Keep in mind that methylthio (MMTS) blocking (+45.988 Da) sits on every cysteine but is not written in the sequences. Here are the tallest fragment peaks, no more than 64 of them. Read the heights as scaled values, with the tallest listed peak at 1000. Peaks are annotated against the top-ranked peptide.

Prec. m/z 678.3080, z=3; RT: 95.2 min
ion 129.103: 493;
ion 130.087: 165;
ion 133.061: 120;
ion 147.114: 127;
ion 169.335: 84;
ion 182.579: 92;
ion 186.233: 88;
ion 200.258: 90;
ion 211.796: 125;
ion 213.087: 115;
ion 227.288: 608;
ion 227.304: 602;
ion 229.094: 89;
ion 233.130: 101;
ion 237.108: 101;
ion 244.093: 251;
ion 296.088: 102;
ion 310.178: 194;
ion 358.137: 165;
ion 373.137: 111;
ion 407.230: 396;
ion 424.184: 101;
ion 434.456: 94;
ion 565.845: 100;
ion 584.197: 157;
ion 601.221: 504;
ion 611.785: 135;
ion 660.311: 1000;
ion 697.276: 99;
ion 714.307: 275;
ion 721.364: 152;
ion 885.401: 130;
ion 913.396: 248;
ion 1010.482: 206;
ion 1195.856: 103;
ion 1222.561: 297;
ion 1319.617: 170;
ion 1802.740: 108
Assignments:
147.114,y1+
310.178,y2+
407.230,y3+
1010.482,y8+
1222.561,y10+
611.785,y10++
1319.617,y11+
660.311,y11++
244.093,b2+
373.137,b3+
601.221,b5+
714.307,b6+
129.103,y1-H2O+
130.087,y1-NH3+
584.197,b5-NH3+
697.276,b6-NH3+
213.087,internal PD
229.094,internal NN
358.137,internal ENN
424.184,internal PPDN
Candidate: DQENNIPPDNCLNLPYK
Estimated probability: 99%
Monoisotopic mass: 2031.9030 Da
Precursor mass error: -0.4 ppm
Intensity explained: 62%
Backbone bonds with an ion: 9 of 16
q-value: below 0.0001
From protein: Beclin-1-like protein (ATG6, Q9M367)
Position in protein: 421-437
Order taken from the database: D1-Q2, P8-D9, N10-L14

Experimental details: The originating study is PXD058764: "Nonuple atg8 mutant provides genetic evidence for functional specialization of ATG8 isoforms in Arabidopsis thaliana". Material from Arabidopsis thaliana was analysed. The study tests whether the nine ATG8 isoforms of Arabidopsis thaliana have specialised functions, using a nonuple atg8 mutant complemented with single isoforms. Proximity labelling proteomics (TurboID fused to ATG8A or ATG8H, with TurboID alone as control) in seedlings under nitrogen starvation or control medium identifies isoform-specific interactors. Conditions of this sample: strain: Col-0; material: seedlings, 7-day-old; extract: streptavidin pull-down of biotinylated proteins, on-bead trypsin digest. Enzyme: trypsin. Measured on Orbitrap Exploris 480 (HCD).